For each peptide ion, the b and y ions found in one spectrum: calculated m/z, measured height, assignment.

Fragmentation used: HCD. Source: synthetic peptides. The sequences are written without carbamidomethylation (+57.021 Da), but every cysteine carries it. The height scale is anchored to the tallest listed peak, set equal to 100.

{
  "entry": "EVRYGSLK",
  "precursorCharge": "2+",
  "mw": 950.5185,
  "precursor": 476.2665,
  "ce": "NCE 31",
  "peaks": [[147.113, 100, "y1"], [229.118, 3, "b2"], [260.197, 17, "y2"], [385.219, 10, "b3"], [404.250, 4, "y4"], [411.745, 31, "y7²⁺"], [567.314, 9, "y5"], [605.304, 6, "b5"], [692.336, 88, "b6"], [723.415, 10, "y6"], [805.420, 76, "b7"]]
}

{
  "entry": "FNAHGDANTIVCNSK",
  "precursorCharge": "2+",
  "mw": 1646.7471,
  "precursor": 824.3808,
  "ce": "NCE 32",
  "peaks": [[234.145, 36, "y2"], [262.119, 32, "b2"], [348.188, 29, "y3"], [470.215, 29, "b4"], [508.218, 100, "y4"], [607.287, 77, "y5"], [642.263, 18, "b6"], [658.307, 96, "y12²⁺"], [693.825, 32, "y13²⁺"], [751.328, 16, "b14²⁺"], [827.343, 19, "b8"], [928.391, 46, "b9"], [1006.499, 31, "y9"], [1041.475, 46, "b10"], [1121.526, 31, "y10"], [1140.543, 40, "b11"], [1178.547, 94, "y11"]]
}

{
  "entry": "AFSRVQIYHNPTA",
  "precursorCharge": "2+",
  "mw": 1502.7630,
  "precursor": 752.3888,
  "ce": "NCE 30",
  "peaks": [[191.103, 7, "y2"], [288.155, 46, "y3"], [345.190, 2, "b6²⁺"], [402.198, 15, "y4"], [462.246, 3, "b4"], [483.264, 3, "b8²⁺"], [539.257, 4, "y5"], [551.793, 35, "b9²⁺"], [599.820, 3, "y10²⁺"], [608.815, 100, "b10²⁺"], [657.341, 9, "b11²⁺"], [689.373, 8, "b6"], [702.321, 5, "y6"], [707.865, 12, "b12²⁺"], [716.870, 2, "y12²⁺"], [802.457, 23, "b7"], [965.520, 39, "b8"], [1102.579, 31, "b9"], [1216.622, 42, "b10"]]
}

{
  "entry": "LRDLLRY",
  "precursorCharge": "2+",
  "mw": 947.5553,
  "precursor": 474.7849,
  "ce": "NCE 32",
  "peaks": [[182.081, 49, "y1"], [270.192, 18, "b2"], [338.182, 10, "y2"], [384.248, 63, "b6²⁺"], [385.219, 48, "b3"], [418.243, 12, "y6²⁺"], [451.266, 12, "y3"], [498.303, 50, "b4"], [564.350, 56, "y4"], [611.388, 63, "b5"], [679.377, 100, "y5"]]
}

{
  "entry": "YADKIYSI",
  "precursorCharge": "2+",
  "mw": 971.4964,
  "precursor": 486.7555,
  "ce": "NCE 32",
  "peaks": [[132.102, 100, "y1"], [219.134, 93, "y2"], [235.108, 45, "b2"], [350.135, 21, "b3"], [382.197, 10, "y3"], [478.230, 29, "b4"], [591.314, 79, "b5"], [623.376, 14, "y5"], [738.403, 56, "y6"], [754.377, 26, "b6"], [809.440, 60, "y7"], [841.409, 14, "b7"]]
}

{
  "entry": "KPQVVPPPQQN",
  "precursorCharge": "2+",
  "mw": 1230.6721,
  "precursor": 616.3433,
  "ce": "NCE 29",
  "peaks": [[133.061, 4, "y1"], [226.155, 4, "b2"], [261.119, 23, "y2"], [276.679, 1, "b5²⁺"], [325.205, 39, "b6²⁺"], [354.214, 1, "b3"], [373.732, 18, "b7²⁺"], [422.258, 6, "b8²⁺"], [453.282, 10, "b4"], [550.317, 11, "b10²⁺"], [552.350, 100, "b5"], [583.283, 14, "y5"], [649.403, 19, "b6"], [680.336, 59, "y6"], [746.456, 18, "b7"], [779.405, 3, "y7"], [843.509, 4, "b8"], [971.567, 48, "b9"], [1099.626, 3, "b10"]]
}

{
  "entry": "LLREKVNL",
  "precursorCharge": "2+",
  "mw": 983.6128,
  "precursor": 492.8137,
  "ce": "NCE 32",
  "peaks": [[132.102, 10, "y1"], [227.175, 4, "b2"], [246.145, 24, "y2"], [320.711, 4, "b5²⁺"], [345.213, 1, "y3"], [370.245, 20, "b6²⁺"], [383.277, 7, "b3"], [427.266, 23, "b7²⁺"], [436.272, 100, "y7²⁺"], [473.308, 2, "y4"], [512.319, 8, "b4"], [602.351, 2, "y5"], [640.414, 45, "b5"], [739.482, 50, "b6"], [853.525, 8, "b7"], [871.536, 9, "y7"]]
}

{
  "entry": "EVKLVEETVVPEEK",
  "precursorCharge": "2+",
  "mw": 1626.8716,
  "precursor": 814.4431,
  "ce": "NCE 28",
  "peaks": [[147.113, 4, "y1"], [229.118, 2, "b2"], [276.155, 12, "y2"], [357.213, 8, "b3"], [405.198, 2, "y3"], [470.297, 22, "b4"], [502.251, 100, "y4"], [569.366, 13, "b5"], [601.319, 15, "y5"], [698.408, 4, "b6"], [700.388, 41, "y6"], [749.922, 10, "y13²⁺"], [801.435, 9, "y7"], [827.451, 3, "b7"], [928.499, 2, "b8"], [930.478, 12, "y8"], [1027.567, 6, "b9"], [1059.520, 32, "y9"], [1126.635, 19, "b10"], [1158.589, 35, "y10"], [1271.673, 21, "y11"], [1352.731, 2, "b12"], [1399.768, 3, "y12"], [1481.773, 1, "b13"]]
}

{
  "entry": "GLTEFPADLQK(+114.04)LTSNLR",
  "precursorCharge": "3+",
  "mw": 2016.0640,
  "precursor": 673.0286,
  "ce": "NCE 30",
  "peaks": [[171.113, 11, "b2"], [175.119, 5, "y1"], [272.160, 9, "b3"], [288.203, 2, "y2"], [401.203, 4, "b4"], [402.246, 3, "y3"], [473.277, 6, "y7²⁺"], [489.278, 11, "y4"], [537.307, 2, "y8²⁺"], [548.271, 3, "b5"], [590.326, 30, "y5"], [593.849, 3, "y9²⁺"], [651.362, 4, "y10²⁺"], [686.881, 3, "y11²⁺"], [703.410, 22, "y6"], [735.407, 100, "y12²⁺"], [808.941, 48, "y13²⁺"], [873.463, 6, "y14²⁺"], [923.987, 6, "y15²⁺"], [945.548, 12, "y7"], [1073.606, 8, "y8"], [1186.690, 4, "y9"], [1301.717, 2, "y10"], [1372.754, 2, "y11"], [1469.807, 2, "y12"]]
}

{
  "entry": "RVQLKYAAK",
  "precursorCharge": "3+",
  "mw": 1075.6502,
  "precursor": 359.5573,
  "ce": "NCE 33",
  "peaks": [[147.113, 94, "y1"], [192.621, 3, "b3²⁺"], [218.150, 69, "y2"], [226.629, 3, "y4²⁺"], [256.177, 44, "b2"], [289.187, 54, "y3"], [384.235, 100, "b3"], [394.742, 25, "b6²⁺"], [430.261, 24, "b7²⁺"], [497.319, 59, "b4"], [580.345, 12, "y5"], [625.414, 52, "b5"]]
}

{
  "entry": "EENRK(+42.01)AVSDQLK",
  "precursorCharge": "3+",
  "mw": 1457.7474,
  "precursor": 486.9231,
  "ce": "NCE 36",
  "peaks": [[147.113, 21, "y1"], [259.092, 2, "b2"], [260.197, 27, "y2"], [388.255, 15, "y3"], [503.282, 20, "y4"], [543.817, 2, "y9²⁺"], [590.314, 100, "y5"], [600.838, 16, "y10²⁺"], [665.360, 5, "y11²⁺"], [689.383, 38, "y6"], [699.342, 8, "b5"], [760.420, 12, "y7"], [770.379, 12, "b6"], [930.525, 1, "y8"], [1071.506, 1, "b9"]]
}